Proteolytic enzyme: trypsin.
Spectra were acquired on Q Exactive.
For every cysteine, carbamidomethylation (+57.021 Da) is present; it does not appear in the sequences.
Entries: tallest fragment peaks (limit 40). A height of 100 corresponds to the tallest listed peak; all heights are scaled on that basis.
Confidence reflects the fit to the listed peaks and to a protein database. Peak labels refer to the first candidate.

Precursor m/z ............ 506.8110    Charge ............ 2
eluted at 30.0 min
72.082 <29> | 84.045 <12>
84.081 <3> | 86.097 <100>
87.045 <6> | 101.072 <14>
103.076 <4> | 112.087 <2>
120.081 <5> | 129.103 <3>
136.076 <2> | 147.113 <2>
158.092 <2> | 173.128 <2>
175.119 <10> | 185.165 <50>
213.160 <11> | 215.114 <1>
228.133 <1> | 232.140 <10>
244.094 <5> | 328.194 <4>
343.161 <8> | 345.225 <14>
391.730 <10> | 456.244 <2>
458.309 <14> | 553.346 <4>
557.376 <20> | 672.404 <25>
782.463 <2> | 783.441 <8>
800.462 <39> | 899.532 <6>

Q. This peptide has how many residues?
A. The peptide has 9 residues.

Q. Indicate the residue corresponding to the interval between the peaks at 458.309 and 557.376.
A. gap=99.067; residue=valine (V); residue mass=99.068

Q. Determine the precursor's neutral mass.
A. Taking the proton mass 1.00728 off the m/z and then multiplying by 2 gives 1011.607 Da.

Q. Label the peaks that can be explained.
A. 175.12 y1, 232.14 y2, 345.23 y3, 458.31 y4, 557.38 y5, 672.40 y6, 800.46 y7, 899.53 y8, 213.16 b2, 456.24 b4, 158.09 y1-17, 215.11 y2-17, 328.19 y3-17, 783.44 y7-17, 391.73 y7-18^2, 185.17 a2, 228.13 VQ internal, 244.09 QD internal, 343.16 VQD internal, 72.08 imm. V, 84.05 imm. Q-17, 86.10 imm. L/I, 101.07 imm. Q, 112.09 imm. R-17

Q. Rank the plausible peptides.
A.
1. IVQDVILGR - 99%

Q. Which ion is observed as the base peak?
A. Ion: imm. L/I. m/z: 86.097. Corresponds to the immonium ion of leucine or isoleucine.

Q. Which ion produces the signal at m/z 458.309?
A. The signal at m/z 458.309 is annotated y4: the last 4 residues (ILGR), charge 1+.

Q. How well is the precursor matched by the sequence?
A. Calc. m/z 506.8111, error -0.2 ppm.

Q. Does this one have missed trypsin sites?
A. Missed cleavages: none.